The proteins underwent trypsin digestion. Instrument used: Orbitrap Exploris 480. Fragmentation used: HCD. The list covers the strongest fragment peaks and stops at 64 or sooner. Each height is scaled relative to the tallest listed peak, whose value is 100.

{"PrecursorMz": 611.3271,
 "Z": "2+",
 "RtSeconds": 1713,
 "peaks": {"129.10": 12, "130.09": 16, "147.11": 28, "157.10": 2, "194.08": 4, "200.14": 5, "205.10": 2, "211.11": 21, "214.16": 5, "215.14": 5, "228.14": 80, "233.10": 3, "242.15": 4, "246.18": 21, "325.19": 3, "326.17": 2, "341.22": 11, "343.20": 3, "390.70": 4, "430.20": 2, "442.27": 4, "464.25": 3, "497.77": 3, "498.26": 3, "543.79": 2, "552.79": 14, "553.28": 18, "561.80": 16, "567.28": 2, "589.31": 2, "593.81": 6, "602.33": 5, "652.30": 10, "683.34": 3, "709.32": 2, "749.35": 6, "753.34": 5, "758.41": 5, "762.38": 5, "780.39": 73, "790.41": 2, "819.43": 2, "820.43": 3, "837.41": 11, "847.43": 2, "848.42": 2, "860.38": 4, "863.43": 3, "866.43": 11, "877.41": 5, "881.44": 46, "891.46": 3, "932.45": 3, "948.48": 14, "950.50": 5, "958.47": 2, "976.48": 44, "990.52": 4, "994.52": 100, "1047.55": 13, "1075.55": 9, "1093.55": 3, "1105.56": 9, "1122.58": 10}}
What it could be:
  VQLTPGQTEVK plus a sodium ion in place of a proton (+21.982 Da), site not determined: 0.90
Ions assigned: 147.11 y1, 246.18 y2, 498.26 y4, 683.34 y6, 780.39 y7, 390.70 y7 2+, 881.44 y8, 994.52 y9, 497.77 y9 2+, 1122.58 y10, 561.80 y10 2+, 228.14 b2, 341.22 b3, 442.27 b4, 976.48 b9, 1075.55 b10, 129.10 y1-H2O, 130.09 y1-NH3, 762.38 y7-H2O, 863.43 y8-H2O, 1105.56 y10-NH3, 552.79 y10-H2O 2+, 553.28 y10-NH3 2+, 211.11 b2-NH3, 958.47 b9-H2O, 200.14 a2, 948.48 a9, 1047.55 a10, 602.33 precursor-H2O 2+, 214.16 QL-CO internal, 215.14 LT internal, 242.15 QL internal, 325.19 QLT-H2O internal, 343.20 QLT internal